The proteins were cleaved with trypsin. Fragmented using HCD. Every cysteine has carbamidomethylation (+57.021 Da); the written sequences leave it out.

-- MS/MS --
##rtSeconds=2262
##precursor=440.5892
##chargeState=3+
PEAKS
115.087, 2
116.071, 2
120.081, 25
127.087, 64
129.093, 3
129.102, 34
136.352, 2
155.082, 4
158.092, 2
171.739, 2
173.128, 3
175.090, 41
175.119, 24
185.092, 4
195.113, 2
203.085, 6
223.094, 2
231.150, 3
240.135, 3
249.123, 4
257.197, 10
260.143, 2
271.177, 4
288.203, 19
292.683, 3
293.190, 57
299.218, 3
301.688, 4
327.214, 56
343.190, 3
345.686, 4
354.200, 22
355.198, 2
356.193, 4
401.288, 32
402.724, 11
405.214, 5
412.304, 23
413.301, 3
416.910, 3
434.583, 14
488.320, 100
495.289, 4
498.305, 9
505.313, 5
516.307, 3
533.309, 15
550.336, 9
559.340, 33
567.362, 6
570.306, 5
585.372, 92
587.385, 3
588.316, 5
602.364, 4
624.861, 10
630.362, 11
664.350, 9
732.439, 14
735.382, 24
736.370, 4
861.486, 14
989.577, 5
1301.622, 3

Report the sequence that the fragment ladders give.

For the precursor at m/z 440.5892 in charge state 3+, the neutral mass is 1318.746 Da.

The y series goes from the C-terminus, and its starting value is water plus a proton (19.018):
y1 175.119: +156.101 = R
y2 288.203: +113.084 = L/I
y3 401.288: +113.085 = L/I
y4 488.320: +87.032 = S
y5 585.372: +97.052 = P
y6 732.439: +147.067 = F
y7 861.486: +129.047 = E
y8 989.577: +128.091 = K
MH+ minus the last y ion: 330.18 = residues left unassigned

b series, N-terminal end first, starting from the mass of a proton (1.007):
b2 203.085: +202.078 = tentatively A + M, or D + S, or T + T, order unknown
b ion 588.316: +385.231 = residues left unassigned
b ion 735.382: +147.066 = F

Between the cleavages of b 203.085 and y 989.577, by the precursor mass: 128.10 = K

These singly charged ions give only part of the sequence: [gap 202.078]KKEFPSLLR. I and L are not distinguished.

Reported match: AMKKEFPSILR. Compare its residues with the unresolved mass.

The gap of 202.078 is AM, calculated 202.078.
Its calculated mass is 1318.743 Da, and the precursor gives 1318.746.

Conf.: 99%
Marked peaks:
- 120.081: imm(F)
- 158.092: y1-NH3
- 175.090: a2
- 175.119: y1
- 185.092: int. PS
- 203.085: b2
- 257.197: int. KK
- 260.143: int. MK
- 271.177: y2-NH3
- 288.203: y2
- 293.190: y5 2+
- 401.288: y3
- 405.214: int. KEF
- 416.910: y10 3+
- 434.583: p-H2O 3+
- 488.320: y4
- 495.289: y8 2+
- 533.309: int. KKEF
- 550.336: y9-H2O 2+
- 559.340: y9 2+
- 567.362: y5-H2O
- 570.306: b5-H2O
- 585.372: y5
- 588.316: b5
- 624.861: y10 2+
- 732.439: y6
- 735.382: b6
- 861.486: y7
- 989.577: y8